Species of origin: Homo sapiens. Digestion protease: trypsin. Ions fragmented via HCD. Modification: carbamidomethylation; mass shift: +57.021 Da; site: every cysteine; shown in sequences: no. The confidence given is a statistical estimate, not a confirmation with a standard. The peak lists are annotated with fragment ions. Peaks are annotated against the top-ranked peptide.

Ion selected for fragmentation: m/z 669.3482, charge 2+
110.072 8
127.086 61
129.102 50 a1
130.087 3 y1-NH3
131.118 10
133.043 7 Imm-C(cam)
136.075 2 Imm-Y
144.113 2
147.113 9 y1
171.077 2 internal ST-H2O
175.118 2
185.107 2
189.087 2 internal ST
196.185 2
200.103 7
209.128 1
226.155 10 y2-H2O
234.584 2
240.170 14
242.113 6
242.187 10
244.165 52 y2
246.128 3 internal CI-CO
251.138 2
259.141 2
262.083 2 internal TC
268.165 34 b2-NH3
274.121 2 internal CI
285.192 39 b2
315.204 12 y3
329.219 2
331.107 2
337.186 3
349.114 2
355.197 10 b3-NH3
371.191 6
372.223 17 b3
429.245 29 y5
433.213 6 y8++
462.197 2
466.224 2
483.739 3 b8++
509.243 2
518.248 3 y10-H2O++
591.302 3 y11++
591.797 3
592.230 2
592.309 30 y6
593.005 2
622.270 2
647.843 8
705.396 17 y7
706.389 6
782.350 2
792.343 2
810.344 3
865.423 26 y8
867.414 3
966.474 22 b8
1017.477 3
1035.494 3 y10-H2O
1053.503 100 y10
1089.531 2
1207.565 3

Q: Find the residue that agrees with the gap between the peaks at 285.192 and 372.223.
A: The residue matching the gap of 87.031 is serine (S), residue mass 87.032.

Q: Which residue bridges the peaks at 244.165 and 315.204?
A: Difference 71.039, in line with alanine (A) (residue mass 71.037).

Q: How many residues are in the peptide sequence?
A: 12 residues.

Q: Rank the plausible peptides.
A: {"[+43.0058]-LKSTCIYGGAPK": "very strong, 98%"}

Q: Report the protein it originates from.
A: Probable ATP-dependent RNA helicase DDX5 (DDX5, P17844), residues 196 to 207; number of other genes with the same peptide: 1.

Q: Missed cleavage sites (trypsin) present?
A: The peptide has 1, after K2.

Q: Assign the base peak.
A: The peak at m/z 1053.503 comes from y10, that is, the last 10 residues (STCIYGGAPK), charge 1+.